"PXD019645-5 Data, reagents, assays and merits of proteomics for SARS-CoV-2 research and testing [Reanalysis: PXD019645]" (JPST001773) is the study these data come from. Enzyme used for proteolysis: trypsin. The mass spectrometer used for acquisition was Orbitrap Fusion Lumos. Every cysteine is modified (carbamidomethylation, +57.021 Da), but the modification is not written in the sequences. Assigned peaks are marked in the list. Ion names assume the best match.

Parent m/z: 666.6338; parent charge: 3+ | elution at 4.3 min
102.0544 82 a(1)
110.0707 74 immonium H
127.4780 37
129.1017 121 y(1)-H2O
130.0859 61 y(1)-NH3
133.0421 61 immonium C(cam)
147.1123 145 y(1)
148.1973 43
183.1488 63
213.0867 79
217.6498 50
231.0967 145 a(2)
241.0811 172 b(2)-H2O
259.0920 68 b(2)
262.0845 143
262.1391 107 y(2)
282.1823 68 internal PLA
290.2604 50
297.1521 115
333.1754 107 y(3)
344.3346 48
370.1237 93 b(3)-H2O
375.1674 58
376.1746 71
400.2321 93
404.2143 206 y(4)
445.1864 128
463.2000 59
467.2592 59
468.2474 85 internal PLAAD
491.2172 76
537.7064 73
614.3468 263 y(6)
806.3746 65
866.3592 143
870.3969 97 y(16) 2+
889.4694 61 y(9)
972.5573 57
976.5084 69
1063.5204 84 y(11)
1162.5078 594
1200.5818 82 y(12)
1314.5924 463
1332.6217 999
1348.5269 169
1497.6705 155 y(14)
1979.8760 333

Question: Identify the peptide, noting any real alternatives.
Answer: EEELCHHSSSSTPLAADK
Reliability: 0.99

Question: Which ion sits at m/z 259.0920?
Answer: At m/z 259.0920: b(2), corresponding to the first 2 residues (EE), charge 1+.

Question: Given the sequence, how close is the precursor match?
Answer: With a calculated m/z of 666.6338, the error comes to 0.0 ppm.